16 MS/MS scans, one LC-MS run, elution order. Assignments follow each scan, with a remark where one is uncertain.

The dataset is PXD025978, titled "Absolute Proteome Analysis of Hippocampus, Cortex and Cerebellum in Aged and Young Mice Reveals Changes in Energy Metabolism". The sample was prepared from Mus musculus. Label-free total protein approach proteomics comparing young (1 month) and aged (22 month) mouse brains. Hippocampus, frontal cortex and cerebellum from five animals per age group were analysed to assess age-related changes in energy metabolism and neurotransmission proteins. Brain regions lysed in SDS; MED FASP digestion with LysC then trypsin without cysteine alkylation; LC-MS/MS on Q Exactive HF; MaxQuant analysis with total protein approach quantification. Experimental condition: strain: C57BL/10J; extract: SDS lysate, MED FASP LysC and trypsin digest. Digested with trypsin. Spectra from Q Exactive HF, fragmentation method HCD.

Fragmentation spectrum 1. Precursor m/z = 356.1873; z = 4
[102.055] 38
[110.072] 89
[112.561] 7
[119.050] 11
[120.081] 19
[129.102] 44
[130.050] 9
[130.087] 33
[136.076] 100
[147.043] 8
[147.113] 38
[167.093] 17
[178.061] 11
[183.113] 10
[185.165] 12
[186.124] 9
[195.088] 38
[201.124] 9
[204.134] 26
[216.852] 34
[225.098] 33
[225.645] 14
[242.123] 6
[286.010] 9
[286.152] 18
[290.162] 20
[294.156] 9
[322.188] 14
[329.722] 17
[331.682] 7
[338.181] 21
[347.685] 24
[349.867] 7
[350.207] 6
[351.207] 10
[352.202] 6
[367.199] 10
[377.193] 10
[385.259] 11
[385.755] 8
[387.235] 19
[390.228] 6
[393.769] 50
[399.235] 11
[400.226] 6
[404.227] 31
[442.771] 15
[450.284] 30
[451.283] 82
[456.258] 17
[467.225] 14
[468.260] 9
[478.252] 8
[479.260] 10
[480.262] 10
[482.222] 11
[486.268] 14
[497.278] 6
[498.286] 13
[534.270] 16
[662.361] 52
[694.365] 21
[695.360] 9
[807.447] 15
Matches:
* HSLEVGHPDFRK [99%]
Neutral mass: 1420.720 Da
Peak assignments:
110.072 → immonium H
662.361 → y5+
129.102 → y1-H2O+
147.113 → y1+
102.055 → immonium E
130.087 → y1-NH3+
225.098 → b2+
450.284 → y3+
338.181 → b3+
120.081 → immonium F
286.152 → y7+++
534.270 → y9-NH3++
225.645 → y3++
467.225 → b4+
294.156 → int(VGH)
331.682 → y5++

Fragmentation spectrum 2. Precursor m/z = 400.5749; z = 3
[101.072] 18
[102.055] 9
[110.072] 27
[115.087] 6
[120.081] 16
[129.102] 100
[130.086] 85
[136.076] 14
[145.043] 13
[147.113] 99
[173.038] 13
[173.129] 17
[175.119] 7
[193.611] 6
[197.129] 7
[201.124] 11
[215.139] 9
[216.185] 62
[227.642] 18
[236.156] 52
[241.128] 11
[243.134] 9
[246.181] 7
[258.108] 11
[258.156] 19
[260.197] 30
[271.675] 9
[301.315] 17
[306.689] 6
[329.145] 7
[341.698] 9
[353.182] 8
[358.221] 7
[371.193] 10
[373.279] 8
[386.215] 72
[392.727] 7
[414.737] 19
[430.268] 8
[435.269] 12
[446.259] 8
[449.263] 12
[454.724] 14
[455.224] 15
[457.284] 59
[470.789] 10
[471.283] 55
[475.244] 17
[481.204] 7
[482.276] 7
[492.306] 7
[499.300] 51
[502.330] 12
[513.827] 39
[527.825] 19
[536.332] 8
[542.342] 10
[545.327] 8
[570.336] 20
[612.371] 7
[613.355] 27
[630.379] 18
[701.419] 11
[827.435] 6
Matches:
* TRQIAQEIIK [99%]
Neutral mass: 1198.703 Da
Peak assignments:
129.102 → y1-H2O+
147.113 → y1+
130.086 → y1-NH3+
386.215 → b3+
499.300 → b4+
260.197 → y2+
613.355 → y5-NH3+
570.336 → b5+
258.156 → b2+
101.072 → immonium Q
630.379 → y5+
241.128 → b2-NH3+
701.419 → y6+
371.193 → int(QEI)
542.342 → a5+
102.055 → immonium E
353.182 → int(QEI-H2O)
373.279 → y3+
358.221 → a3+
482.276 → b4-NH3+
329.145 → int(AQE)
612.371 → y5-H2O+
827.435 → b7+
306.689 → y5-H2O++
193.611 → b3++

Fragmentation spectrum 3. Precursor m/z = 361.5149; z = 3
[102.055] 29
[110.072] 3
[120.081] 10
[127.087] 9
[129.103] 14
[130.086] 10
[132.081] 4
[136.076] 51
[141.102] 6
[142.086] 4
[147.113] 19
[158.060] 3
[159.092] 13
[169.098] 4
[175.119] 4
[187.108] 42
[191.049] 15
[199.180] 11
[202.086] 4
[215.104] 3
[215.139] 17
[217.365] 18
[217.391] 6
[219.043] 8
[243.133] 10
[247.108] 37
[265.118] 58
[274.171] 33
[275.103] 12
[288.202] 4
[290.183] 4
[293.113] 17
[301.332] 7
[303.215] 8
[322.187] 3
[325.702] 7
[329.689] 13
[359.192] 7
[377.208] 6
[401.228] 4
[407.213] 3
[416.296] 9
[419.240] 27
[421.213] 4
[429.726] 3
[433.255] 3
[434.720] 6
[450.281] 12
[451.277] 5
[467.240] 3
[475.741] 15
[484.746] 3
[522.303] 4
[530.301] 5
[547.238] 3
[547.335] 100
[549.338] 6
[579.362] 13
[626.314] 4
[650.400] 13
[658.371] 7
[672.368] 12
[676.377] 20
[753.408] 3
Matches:
* DVDCAYLRK [99%]
Neutral mass: 1081.523 Da
Peak assignments:
136.076 → immonium Y
187.108 → a2+
147.113 → y1+
475.741 → y8-NH3++
129.103 → y1-H2O+
579.362 → y4+
650.400 → y5+
130.086 → y1-NH3+
416.296 → y3+
303.215 → y2+
325.702 → y5++
377.208 → y6++
434.720 → y7++
290.183 → y4++
753.408 → y6+
433.255 → int(YLR)
215.104 → b2+

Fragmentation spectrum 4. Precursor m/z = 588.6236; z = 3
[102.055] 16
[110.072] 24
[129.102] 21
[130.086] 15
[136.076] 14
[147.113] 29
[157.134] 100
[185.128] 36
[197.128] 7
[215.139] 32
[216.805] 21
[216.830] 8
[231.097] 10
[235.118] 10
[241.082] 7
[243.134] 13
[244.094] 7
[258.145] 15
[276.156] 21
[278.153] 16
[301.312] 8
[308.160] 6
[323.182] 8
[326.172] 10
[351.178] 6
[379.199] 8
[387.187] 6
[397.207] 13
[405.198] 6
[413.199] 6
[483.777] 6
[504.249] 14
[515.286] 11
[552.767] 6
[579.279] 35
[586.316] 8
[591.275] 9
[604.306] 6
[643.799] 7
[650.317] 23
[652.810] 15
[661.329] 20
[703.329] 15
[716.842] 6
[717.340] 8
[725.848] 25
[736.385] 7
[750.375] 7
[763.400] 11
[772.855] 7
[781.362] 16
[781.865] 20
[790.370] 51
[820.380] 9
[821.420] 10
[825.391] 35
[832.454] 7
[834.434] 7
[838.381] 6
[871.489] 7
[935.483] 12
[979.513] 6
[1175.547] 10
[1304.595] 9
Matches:
* ALEENNNFSRLAEEK [99%]
Neutral mass: 1762.849 Da
Peak assignments:
157.134 → a2+
790.370 → y13++
185.128 → b2+
147.113 → y1+
725.848 → y12++
129.102 → y1-H2O+
276.156 → y2+
661.329 → y11++
781.865 → y13-NH3++
102.055 → immonium E
781.362 → y13-H2O++
258.145 → y2-H2O+
130.086 → y1-NH3+
652.810 → y11-NH3++
1175.547 → b10+
717.340 → y12-NH3++
832.454 → y7+
244.094 → int(EN)
604.306 → y10++
979.513 → y8+
405.198 → y3+
387.187 → y3-H2O+
716.842 → y12-H2O++
Apparently also in the isolation window: EITALAPSTM(+15.99)K/2 at m/z 589.31, with b2+ 243.134, y5+ 579.279, y6+ 650.317, y7+ 763.400, y8+ 834.434, y9+ 935.483

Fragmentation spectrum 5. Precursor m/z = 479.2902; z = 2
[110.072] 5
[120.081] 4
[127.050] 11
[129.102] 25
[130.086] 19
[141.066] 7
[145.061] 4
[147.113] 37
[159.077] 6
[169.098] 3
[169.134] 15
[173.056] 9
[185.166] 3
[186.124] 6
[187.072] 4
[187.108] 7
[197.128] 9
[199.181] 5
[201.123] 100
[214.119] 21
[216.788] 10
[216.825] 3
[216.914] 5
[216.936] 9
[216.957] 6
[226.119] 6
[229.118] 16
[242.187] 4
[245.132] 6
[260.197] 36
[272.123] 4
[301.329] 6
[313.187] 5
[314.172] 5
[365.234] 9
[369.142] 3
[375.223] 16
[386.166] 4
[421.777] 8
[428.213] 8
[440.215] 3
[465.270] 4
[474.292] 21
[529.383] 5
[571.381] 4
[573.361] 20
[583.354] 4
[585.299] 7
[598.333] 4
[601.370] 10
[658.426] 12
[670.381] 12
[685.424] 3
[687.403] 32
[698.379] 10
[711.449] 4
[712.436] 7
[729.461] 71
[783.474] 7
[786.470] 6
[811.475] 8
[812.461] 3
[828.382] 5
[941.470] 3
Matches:
* DIAERLLK [99%]
Neutral mass: 956.566 Da
Peak assignments:
201.123 → a2+
729.461 → y6+
147.113 → y1+
260.197 → y2+
129.102 → y1-H2O+
130.086 → y1-NH3+
229.118 → b2+
658.426 → y5+
698.379 → b6+
365.234 → y6++
811.475 → b7+
421.777 → y7++
783.474 → a7+
585.299 → b5+
712.436 → y6-NH3+
314.172 → int(IAE)
529.383 → y4+
242.187 → y2-H2O+
711.449 → y6-H2O+

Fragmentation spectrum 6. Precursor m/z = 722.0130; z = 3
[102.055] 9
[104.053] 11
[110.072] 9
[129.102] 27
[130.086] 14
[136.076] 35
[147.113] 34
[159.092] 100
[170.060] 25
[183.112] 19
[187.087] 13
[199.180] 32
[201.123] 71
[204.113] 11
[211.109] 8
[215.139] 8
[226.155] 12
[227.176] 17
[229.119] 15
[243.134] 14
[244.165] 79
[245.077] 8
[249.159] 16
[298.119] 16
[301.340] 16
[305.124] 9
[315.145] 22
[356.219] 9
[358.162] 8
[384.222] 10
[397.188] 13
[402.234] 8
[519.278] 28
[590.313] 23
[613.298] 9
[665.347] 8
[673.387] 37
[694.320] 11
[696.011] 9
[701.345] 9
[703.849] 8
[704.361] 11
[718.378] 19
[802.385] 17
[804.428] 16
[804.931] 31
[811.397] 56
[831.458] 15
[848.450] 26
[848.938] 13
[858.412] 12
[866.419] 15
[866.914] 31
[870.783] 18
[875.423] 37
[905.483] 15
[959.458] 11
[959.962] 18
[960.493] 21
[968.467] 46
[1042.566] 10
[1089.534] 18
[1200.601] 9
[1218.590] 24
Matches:
* EVWQSQRTDETMGTLGTPK [99%]
Neutral mass: 2163.017 Da
Peak assignments:
159.092 → immonium W
244.165 → y2+
201.123 → a2+
811.397 → y15++
968.467 → y17++
875.423 → y16++
673.387 → y7+
147.113 → y1+
866.914 → y16-NH3++
129.102 → y1-H2O+
315.145 → int(WQ)
959.962 → y17-H2O++ isotope
802.385 → y15-H2O++
249.159 → y5-H2O++
804.428 → y8+
866.419 → y16-H2O++
905.483 → y9+
229.119 → b2+
130.086 → y1-NH3+
397.188 → b3-H2O+
226.155 → y2-H2O+
104.053 → immonium M
959.458 → y17-H2O++
384.222 → y4-H2O+
102.055 → a1+
402.234 → y4+
215.139 → int(TL)
245.077 → int(DE)
703.849 → y13++
211.109 → b2-H2O+
Apparently also in the isolation window: LLEEEIQAPTSSK/2 at m/z 722.88, with b2+ 227.176, b3+ 356.219, y5+ 519.278, y6+ 590.313, y8+ 831.458, y9+ 960.493, y10+ 1089.534, y11+ 1218.590

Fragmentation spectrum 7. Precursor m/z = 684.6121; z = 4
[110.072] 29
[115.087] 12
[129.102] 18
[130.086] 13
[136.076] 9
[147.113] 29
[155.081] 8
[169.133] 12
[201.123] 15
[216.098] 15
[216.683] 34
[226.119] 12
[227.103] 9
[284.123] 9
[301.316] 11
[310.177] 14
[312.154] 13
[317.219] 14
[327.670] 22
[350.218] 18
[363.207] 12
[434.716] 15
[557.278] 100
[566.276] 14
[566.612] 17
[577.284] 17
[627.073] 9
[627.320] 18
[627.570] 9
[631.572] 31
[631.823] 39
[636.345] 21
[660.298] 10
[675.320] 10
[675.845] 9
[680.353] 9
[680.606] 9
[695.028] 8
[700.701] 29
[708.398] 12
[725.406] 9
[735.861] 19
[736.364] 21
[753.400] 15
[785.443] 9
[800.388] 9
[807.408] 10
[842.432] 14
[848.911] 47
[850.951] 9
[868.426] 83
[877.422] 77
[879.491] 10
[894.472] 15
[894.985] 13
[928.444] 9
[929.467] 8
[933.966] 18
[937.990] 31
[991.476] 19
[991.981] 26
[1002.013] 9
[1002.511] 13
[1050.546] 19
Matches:
* VLHSQAPQSSMQEVRQVIREDLGK [90%]
Neutral mass: 2734.419 Da
Peak assignments:
631.823 → y22++++ isotope
937.990 → y16++
631.572 → y22++++
700.701 → y18+++
110.072 → immonium H
147.113 → y1+
636.345 → b6+
1050.546 → y18++
350.218 → b3+
129.102 → y1-H2O+
894.472 → y15++
317.219 → y3+
130.086 → y1-NH3+
1002.511 → y17++ isotope
785.443 → y13++
1002.013 → y17++
680.353 → precursor-NH3++++
680.606 → precursor-NH3++++ isotope
850.951 → y14++
929.467 → y16-NH3++

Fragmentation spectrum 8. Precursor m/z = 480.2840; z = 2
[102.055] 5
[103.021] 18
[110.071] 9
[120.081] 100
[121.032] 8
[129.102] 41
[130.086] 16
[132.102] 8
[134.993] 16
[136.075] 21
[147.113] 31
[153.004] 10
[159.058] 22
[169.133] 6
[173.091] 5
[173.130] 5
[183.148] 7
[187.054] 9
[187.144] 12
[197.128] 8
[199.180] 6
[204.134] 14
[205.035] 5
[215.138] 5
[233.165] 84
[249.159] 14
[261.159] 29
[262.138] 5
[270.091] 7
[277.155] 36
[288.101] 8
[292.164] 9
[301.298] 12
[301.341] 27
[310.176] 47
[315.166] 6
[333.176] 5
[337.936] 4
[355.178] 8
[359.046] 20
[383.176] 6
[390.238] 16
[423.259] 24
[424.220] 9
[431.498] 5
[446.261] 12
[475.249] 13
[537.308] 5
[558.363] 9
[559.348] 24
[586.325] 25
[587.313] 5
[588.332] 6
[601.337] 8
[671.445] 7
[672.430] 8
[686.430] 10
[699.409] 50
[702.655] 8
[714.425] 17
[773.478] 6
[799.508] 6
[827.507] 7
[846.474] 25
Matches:
* LFIYLYK [99%]
Neutral mass: 958.553 Da
Peak assignments:
120.081 → immonium F
233.165 → a2+
699.409 → y5+
310.176 → y2+
129.102 → y1-H2O+
277.155 → int(IY)
147.113 → y1+
261.159 → b2+
586.325 → y4+
846.474 → y6+
423.259 → y3+
136.075 → immonium Y
130.086 → y1-NH3+
390.238 → int(IYL)
249.159 → int(IY-CO)
424.220 → int(FIY)
292.164 → y2-H2O+
537.308 → b4+

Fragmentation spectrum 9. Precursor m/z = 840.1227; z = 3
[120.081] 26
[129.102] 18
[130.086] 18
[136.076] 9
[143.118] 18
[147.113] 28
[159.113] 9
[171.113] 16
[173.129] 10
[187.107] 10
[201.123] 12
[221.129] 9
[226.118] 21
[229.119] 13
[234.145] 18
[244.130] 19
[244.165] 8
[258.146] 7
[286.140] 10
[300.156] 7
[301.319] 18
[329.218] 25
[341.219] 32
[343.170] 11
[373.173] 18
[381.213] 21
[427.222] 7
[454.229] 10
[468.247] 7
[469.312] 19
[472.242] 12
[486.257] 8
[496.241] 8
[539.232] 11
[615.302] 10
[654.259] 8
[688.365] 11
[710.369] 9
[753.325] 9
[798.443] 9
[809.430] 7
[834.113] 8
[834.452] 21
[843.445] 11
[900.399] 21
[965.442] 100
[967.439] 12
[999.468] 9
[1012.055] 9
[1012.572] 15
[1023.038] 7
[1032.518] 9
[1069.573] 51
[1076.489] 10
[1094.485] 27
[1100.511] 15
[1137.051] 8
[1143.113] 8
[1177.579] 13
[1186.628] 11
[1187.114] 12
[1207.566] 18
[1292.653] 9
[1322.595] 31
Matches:
* RADLAISAITITPERESVVDFSK [90%]
Neutral mass: 2517.346 Da
Peak assignments:
1069.573 → b20++
147.113 → y1+
120.081 → immonium F
381.213 → y3+
834.452 → precursor-NH3+++
129.102 → y1-H2O+
130.086 → y1-NH3+
234.145 → y2+
1012.572 → b10+
1177.579 → y10-H2O+
343.170 → b3+
1186.628 → b22++
1292.653 → y11+
798.443 → b8+
1012.055 → b19++
834.113 → precursor-H2O+++
1143.113 → b21++
496.241 → y4+
300.156 → int(ADL)
1023.038 → y19-H2O++
Apparently also in the isolation window: VSGIDLEPTIDMSCAK/2 at m/z 839.90, with b2+ 187.107, b3+ 244.130, b5+ 472.242, y5+ 539.232, y6+ 654.259, y9+ 965.442, y10+ 1094.485, y11+ 1207.566, y12+ 1322.595

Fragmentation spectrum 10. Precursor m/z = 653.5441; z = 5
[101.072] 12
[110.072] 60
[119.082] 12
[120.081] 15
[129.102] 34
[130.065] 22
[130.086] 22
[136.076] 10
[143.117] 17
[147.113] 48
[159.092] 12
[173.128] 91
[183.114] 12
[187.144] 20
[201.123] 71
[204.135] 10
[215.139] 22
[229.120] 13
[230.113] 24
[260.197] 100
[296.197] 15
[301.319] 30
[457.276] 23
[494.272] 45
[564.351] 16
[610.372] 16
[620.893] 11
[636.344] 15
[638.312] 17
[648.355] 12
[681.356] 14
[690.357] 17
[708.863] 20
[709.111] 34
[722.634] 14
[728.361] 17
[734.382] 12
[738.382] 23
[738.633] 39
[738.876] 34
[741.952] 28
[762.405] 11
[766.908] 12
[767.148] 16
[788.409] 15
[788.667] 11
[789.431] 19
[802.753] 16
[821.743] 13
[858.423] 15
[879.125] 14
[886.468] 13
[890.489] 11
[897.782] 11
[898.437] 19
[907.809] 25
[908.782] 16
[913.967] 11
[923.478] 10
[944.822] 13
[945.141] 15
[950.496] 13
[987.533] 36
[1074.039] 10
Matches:
* LSLTQSDISHIGSM(+15.99)RVEGIVHPTTAEIDLK [90%]
Neutral mass: 3262.684 Da
Peak assignments:
260.197 → y2+
173.128 → a2+
201.123 → b2+
110.072 → immonium H
147.113 → y1+
494.272 → y9++
987.533 → y9+
129.102 → y1-H2O+
907.809 → y25+++
230.113 → int(TQ)
215.139 → int(LT)
130.086 → y1-NH3+
187.144 → int(LT-CO)
789.431 → y7+
690.357 → y19+++
802.753 → y22+++
296.197 → b3-H2O+
950.496 → y26+++
229.120 → int(DI)
101.072 → immonium Q
183.114 → b2-H2O+
890.489 → y8+

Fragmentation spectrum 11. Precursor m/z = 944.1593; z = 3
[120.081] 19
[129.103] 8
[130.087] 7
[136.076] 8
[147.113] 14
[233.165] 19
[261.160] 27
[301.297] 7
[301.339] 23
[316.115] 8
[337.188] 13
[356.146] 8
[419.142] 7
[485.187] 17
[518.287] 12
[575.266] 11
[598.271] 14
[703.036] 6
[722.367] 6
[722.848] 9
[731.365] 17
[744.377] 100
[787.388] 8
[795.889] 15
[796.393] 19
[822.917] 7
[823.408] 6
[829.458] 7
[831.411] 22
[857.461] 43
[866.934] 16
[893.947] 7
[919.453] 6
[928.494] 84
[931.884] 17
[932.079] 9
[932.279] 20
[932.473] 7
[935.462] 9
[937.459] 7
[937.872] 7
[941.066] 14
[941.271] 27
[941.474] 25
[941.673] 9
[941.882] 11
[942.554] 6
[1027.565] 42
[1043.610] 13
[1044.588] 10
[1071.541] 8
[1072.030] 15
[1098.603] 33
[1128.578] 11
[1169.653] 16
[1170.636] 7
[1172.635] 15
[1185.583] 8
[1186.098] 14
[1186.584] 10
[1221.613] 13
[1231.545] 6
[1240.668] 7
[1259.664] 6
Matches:
* LFVNAQRLTESSDEAAAVALPEEELK [90%]
Neutral mass: 2829.456 Da
Peak assignments:
744.377 → y6+
928.494 → y8+
857.461 → y7+
1027.565 → y9+
1098.603 → y10+
261.160 → b2+
831.411 → b15++
796.393 → b14++ isotope
233.165 → a2+
120.081 → immonium F
731.365 → b13++
485.187 → int(PEEE)
866.934 → b16++
1169.653 → y11+
1172.635 → b10+
795.889 → b14++
598.271 → int(PEEEL)
147.113 → y1+
1043.610 → b9+
1221.613 → b23++
518.287 → y4+
722.848 → b13-NH3++
356.146 → int(PEE)
316.115 → int(DEA)
129.103 → y1-H2O+
787.388 → b14-NH3++
829.458 → b7+
419.142 → int(ESSD)
893.947 → b17-NH3++
130.087 → y1-NH3+
1240.668 → y12+
942.554 → b8+
1259.664 → b11+
722.367 → b13-H2O++

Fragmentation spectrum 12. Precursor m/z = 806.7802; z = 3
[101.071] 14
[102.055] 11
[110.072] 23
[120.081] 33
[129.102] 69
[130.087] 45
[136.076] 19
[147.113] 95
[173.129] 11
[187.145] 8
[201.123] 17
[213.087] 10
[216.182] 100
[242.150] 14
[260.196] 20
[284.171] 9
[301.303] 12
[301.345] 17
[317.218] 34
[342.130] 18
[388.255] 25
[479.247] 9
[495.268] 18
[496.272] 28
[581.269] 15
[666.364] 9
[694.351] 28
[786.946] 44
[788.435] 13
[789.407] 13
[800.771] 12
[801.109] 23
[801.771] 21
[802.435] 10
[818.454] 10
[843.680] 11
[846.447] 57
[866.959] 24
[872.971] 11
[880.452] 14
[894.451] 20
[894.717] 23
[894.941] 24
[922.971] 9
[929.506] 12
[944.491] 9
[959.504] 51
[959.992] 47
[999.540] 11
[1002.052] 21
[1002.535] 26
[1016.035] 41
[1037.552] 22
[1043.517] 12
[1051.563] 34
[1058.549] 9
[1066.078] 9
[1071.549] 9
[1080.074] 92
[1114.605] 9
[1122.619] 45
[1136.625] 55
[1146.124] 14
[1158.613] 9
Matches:
* GALYRIGDLQAFVGRDAGGIAGLK [99%]
Neutral mass: 2417.319 Da
Peak assignments:
147.113 → y1+
1080.074 → b22++
129.102 → y1-H2O+
846.447 → b8+
1136.625 → b23++
959.504 → b19++
130.087 → y1-NH3+
786.946 → y16++
1016.035 → b20++
1051.563 → b21++
317.218 → y3+
120.081 → immonium F
388.255 → y4+
866.959 → b16++
801.109 → precursor-NH3+++
260.196 → y2+
136.076 → immonium Y
242.150 → b3+
101.071 → a2+
800.771 → precursor-H2O+++
929.506 → y19++
872.971 → y18++
818.454 → a8+
1158.613 → b11+
666.364 → y14++
1071.549 → b22-NH3++

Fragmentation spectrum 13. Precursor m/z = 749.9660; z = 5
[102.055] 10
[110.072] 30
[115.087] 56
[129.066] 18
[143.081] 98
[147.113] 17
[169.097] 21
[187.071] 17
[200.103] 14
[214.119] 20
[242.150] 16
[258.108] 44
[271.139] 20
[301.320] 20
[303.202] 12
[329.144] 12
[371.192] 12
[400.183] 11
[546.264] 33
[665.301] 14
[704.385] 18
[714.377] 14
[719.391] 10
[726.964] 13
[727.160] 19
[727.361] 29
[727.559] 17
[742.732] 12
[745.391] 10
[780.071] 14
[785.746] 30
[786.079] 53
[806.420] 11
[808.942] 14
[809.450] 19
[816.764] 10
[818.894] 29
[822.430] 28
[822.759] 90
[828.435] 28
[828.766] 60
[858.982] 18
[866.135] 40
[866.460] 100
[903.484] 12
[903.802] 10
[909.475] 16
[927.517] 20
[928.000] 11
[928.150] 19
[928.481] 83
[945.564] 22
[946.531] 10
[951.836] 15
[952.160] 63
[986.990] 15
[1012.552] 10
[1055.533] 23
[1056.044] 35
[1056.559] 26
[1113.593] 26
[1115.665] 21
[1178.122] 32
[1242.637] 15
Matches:
* DPVEMRRINFQTPGMLSHPPIPITDMAEHMER [60%]
Neutral mass: 3744.794 Da
Peak assignments:
546.264 → y14+++
110.072 → immonium H
727.361 → y31^5 2nd isotope
818.894 → y14++
1055.533 → b18++
727.160 → y31^5 isotope
727.559 → y31^5 3rd isotope
986.990 → b17++
665.301 → y11++
726.964 → y31^5
371.192 → b9+++
806.420 → b21+++
102.055 → immonium E
Apparently also in the isolation window: AAAGELQEDSGLHVLARLSEIDVSTEGVK/4 at m/z 749.39, with b2+ 143.081, y1+ 147.113, b3+ 214.119, b4+ 271.139, y3+ 303.202, b5+ 400.183, y7+ 719.391

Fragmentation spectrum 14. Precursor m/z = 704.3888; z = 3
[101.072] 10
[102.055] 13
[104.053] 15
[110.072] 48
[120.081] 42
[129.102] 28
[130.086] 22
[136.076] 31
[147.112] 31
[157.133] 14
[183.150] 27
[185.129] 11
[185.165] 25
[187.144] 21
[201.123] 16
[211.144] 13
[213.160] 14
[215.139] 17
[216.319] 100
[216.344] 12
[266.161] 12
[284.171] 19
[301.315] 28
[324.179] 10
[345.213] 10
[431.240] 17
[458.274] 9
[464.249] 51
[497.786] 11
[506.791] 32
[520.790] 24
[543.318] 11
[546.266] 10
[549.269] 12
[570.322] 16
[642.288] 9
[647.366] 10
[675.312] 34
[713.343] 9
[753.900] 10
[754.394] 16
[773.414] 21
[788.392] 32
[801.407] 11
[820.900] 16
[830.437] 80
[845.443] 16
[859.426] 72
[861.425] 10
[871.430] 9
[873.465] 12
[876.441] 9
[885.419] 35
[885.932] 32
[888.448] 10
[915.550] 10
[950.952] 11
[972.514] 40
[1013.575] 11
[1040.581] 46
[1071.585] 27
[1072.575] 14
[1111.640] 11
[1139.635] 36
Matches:
* TLRSSLDGPIVLAIEDFHK [99%]
Neutral mass: 2110.145 Da
Peak assignments:
830.437 → b8+
859.426 → y7+
464.249 → b9++
110.072 → immonium H
1040.581 → b10+
120.081 → immonium F
972.514 → y8+
1139.635 → b11+
675.312 → y5+
788.392 → y6+
147.112 → y1+
129.102 → y1-H2O+
1071.585 → y9+
183.150 → int(PI-CO)
185.165 → int(IV-CO)
520.790 → b10++
130.086 → y1-NH3+
187.144 → a2+
773.414 → b7+
284.171 → y2+
215.139 → b2+
431.240 → y3+
570.322 → b11++
201.123 → int(SL)
157.133 → int(LA-CO)
213.160 → int(IV)
102.055 → immonium E
211.144 → int(PI)
266.161 → y2-H2O+
185.129 → int(LA)
1111.640 → a11+
546.266 → y4+
458.274 → b4+

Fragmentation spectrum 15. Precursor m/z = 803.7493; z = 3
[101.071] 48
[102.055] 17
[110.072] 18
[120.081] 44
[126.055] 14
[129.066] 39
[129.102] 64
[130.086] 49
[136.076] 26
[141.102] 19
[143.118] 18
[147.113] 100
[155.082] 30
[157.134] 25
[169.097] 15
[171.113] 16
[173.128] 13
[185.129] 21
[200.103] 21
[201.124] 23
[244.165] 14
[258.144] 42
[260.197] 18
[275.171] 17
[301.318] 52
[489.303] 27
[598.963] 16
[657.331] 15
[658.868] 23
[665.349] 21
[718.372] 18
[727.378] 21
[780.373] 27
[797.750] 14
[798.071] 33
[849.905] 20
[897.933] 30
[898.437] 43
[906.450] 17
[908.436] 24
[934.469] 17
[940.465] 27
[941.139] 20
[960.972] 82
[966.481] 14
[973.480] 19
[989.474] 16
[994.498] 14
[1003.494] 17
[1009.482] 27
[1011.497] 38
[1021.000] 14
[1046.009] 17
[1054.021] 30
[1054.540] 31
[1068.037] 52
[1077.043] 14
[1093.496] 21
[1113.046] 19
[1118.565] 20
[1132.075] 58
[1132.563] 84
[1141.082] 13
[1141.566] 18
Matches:
* LAEMETFRDILCRQVDTLQK [90%]
Neutral mass: 2408.226 Da
Peak assignments:
147.113 → y1+
960.972 → b16++
129.102 → y1-H2O+
1132.075 → b19++
1068.037 → b18++
130.086 → y1-NH3+
101.071 → immonium Q
120.081 → immonium F
258.144 → y2-NH3+
1011.497 → b17++
798.071 → precursor-NH3+++
489.303 → y4+
157.134 → a2+
658.868 → y11++
1093.496 → b9+
185.129 → b2+
1113.046 → y18++
102.055 → immonium E
275.171 → y2+
797.750 → precursor-H2O+++

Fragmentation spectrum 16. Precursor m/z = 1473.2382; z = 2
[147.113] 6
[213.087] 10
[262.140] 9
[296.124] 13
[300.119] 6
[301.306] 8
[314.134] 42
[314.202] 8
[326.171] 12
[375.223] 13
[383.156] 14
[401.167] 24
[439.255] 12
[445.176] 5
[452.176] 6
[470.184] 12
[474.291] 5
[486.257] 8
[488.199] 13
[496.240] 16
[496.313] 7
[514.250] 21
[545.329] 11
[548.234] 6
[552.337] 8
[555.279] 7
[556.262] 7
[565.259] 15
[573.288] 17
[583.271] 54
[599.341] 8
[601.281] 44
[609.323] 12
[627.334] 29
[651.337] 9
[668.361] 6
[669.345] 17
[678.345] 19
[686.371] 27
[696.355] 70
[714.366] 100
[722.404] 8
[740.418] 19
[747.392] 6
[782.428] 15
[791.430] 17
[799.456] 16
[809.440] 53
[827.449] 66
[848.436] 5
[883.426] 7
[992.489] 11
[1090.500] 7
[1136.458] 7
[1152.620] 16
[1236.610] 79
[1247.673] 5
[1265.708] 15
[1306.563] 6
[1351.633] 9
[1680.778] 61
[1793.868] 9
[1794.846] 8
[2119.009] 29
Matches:
* SPDTSLLLPDLLPMTDPFGSTSDAVIDK [99%]
Neutral mass: 2944.462 Da
Peak assignments:
714.366 → b7+
1236.610 → y12+
696.355 → b7-H2O+
827.449 → b8+
1680.778 → y16+
583.271 → b6-H2O+
809.440 → b8-H2O+
601.281 → b6+
314.134 → int(PDT)
2119.009 → y20+
627.334 → int(PDTSLL)
686.371 → a7+
401.167 → b4+
514.250 → int(PDTSL)
573.288 → a6+
799.456 → a8+
1152.620 → b11+
1265.708 → b12+
383.156 → b4-H2O+
375.223 → y3+
488.199 → b5+
296.124 → int(PDT-H2O)
439.255 → int(LLPD)
470.184 → b5-H2O+
326.171 → int(LPD)
992.489 → y10+
545.329 → y5+
213.087 → int(PD)
262.140 → y2+
1793.868 → y17+
1351.633 → y13+
747.392 → y7+
147.113 → y1+
300.119 → b3+
445.176 → int(PMTD)
474.291 → y4+
848.436 → y8+